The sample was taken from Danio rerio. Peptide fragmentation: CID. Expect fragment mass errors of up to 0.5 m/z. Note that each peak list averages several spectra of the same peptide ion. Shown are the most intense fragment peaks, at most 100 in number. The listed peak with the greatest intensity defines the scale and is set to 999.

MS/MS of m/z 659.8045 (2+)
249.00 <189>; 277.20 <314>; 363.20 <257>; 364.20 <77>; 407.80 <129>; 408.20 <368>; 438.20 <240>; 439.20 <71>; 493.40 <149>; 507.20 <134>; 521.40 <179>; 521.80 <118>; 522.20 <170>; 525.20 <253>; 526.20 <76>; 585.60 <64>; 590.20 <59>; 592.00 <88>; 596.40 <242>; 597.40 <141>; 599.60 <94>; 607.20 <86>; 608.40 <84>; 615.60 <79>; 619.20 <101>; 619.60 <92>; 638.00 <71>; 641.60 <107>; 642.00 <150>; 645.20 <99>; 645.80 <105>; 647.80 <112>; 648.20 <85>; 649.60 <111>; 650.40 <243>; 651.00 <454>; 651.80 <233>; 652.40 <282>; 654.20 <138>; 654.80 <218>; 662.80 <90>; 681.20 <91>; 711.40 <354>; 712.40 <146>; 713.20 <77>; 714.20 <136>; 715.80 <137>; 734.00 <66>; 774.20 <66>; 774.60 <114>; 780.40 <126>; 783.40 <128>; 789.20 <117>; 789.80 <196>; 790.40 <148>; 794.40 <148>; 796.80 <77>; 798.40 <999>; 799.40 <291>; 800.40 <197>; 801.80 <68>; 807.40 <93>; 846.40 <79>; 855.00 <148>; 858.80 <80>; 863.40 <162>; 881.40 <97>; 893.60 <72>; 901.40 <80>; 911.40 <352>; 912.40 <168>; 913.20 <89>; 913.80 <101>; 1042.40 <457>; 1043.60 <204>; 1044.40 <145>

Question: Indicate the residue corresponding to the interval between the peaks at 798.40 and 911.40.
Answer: Gap: 113.00 | Match: leucine or isoleucine (L/I) | Residue mass: 113.08

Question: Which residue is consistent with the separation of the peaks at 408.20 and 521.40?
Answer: The step is 113.20; leucine or isoleucine (L/I) has residue mass 113.08 and matches it.

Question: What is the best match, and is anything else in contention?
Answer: LYMISDASGSM[+15.9949]K
Probability: 0.99

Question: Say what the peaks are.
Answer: 438.20 -> y4, 525.20 -> y5, 596.40 -> y6, 711.40 -> y7, 798.40 -> y8, 911.40 -> y9, 1042.40 -> y10, 521.80 -> y10 2+, 277.20 -> b2, 408.20 -> b3, 521.40 -> b4, 794.40 -> b7, 881.40 -> b8, 363.20 -> y3-H2O, 507.20 -> y5-H2O, 893.60 -> y9-H2O, 590.20 -> b5-H2O, 863.40 -> b8-H2O, 493.40 -> a4, 651.00 -> precursor-H2O 2+, 439.20 -> y4 13C, 526.20 -> y5 13C, 712.40 -> y7 13C, 799.40 -> y8 13C, 912.40 -> y9 13C, 1043.60 -> y10 13C

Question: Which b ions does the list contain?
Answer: b2, b3, b4, b7 and b8.

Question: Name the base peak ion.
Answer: The peak at m/z 798.40 is y8: the last 8 residues (SDASGSMK), charge 1+.

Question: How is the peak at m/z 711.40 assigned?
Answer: The peak at m/z 711.40 comes from y7, that is, the last 7 residues (DASGSMK), charge 1+.

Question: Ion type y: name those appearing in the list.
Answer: y4, y5, y6, y7, y8, y9 and y10.